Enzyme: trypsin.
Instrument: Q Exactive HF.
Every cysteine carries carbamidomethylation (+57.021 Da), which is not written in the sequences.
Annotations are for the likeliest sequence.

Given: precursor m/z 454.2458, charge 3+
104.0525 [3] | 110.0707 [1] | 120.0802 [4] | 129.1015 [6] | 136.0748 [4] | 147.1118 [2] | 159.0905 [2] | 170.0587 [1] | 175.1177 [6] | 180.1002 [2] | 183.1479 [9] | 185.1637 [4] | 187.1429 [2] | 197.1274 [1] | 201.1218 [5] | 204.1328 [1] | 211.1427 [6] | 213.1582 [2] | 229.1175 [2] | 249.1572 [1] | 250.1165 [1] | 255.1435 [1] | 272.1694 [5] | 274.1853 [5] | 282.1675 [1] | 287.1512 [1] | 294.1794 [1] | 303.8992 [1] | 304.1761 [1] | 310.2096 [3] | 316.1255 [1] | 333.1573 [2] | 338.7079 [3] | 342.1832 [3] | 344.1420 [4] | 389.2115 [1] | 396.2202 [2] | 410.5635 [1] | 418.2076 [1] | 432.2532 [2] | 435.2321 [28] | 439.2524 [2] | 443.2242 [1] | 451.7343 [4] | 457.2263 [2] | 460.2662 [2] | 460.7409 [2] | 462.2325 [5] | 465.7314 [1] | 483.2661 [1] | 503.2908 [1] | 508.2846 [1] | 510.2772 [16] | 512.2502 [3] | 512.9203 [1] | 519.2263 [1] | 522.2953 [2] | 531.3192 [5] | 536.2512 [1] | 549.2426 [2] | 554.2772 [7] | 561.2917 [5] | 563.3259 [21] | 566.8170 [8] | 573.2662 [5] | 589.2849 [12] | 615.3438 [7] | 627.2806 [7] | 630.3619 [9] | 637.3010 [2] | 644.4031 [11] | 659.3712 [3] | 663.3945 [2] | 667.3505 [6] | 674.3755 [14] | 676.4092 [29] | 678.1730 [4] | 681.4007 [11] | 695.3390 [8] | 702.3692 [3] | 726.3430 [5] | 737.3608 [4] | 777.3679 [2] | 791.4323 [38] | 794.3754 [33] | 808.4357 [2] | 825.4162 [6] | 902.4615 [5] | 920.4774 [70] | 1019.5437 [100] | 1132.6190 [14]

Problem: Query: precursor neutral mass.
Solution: 1359.716 Da, i.e. (m/z − 1.00728) × 3.

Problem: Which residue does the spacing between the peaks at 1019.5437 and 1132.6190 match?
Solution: A difference of 113.0753 is observed; it matches leucine or isoleucine (L/I), residue mass 113.0841.

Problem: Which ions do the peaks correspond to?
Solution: 104.0525 immonium M; 136.0748 immonium Y; 175.1177 y1; 183.1479 internal PI-28; 185.1637 internal IV-28; 201.1218 internal VE-28; 211.1427 internal PI; 213.1582 internal IV; 229.1175 internal VE; 255.1435 y2-17; 272.1694 y2; 282.1675 y4^2; 310.2096 internal PIV; 338.7079 y5^2; 342.1832 b3; 344.1420 internal VED; 396.2202 y6^2; 410.5635 y10^3; 418.2076 y3-17; 435.2321 y3; 439.2524 internal PIVE; 451.7343 y7-18^2; 457.2263 internal IVED; 460.7409 y7^2; 510.2772 y8^2; 554.2772 internal PIVED; 563.3259 y4; 566.8170 y9^2; 615.3438 y10^2; 676.4092 y5; 791.4323 y6; 902.4615 y7-18; 920.4774 y7; 1019.5437 y8; 1132.6190 y9

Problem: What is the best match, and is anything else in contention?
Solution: MPIVEDLKYPR
Est. probability: 0.99
Lower-ranked matches: -